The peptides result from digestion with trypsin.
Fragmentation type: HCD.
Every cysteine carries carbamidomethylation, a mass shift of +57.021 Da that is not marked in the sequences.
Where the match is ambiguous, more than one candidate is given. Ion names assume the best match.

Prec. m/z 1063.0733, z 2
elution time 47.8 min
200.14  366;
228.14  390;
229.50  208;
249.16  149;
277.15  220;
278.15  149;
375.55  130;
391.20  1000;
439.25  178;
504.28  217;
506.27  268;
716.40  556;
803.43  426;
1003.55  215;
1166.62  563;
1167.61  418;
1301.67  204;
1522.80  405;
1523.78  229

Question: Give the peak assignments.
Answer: 200.14 a(2) | 228.14 b(2) | 249.16 internal LY-CO | 277.15 internal LY | 278.15 y(2) | 391.20 b(3) | 504.28 b(4) | 506.27 y(4) | 716.40 y(6) | 803.43 y(7) | 1003.55 y(9) | 1166.62 y(10) | 1522.80 y(13)

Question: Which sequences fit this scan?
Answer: NLYLVDQIYSLSPILDMK, 0.99